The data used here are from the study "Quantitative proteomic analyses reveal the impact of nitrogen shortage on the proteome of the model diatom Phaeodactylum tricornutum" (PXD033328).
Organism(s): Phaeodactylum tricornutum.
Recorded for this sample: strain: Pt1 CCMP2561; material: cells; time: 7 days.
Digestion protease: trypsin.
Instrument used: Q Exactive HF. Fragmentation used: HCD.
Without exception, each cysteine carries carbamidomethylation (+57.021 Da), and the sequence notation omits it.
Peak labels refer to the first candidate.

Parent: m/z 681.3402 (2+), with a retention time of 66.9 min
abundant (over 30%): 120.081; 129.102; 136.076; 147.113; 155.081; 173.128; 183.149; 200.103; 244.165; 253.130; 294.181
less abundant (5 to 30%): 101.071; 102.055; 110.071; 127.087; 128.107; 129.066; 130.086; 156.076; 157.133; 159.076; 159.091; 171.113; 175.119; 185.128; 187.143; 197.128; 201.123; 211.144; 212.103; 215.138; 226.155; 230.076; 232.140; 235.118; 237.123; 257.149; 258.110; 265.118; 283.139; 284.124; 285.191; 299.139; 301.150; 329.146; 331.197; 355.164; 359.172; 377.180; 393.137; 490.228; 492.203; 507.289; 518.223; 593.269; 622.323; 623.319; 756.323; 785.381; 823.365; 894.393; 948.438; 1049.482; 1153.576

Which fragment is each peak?
101.071 = a2 | 120.081 = F immonium | 129.066 = b2 | 129.102 = y1-H2O | 130.086 = y1-NH3 | 136.076 = Y immonium | 147.113 = y1 | 200.103 = b3 | 294.181 = y2 | 329.146 = internal DNV | 393.137 = internal YDN | 507.289 = y4 | 622.323 = y5 | 785.381 = y6 | 948.438 = y7 | 1049.482 = y8

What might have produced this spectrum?
AGAITYYDNVFK
Certainty: confident, 99%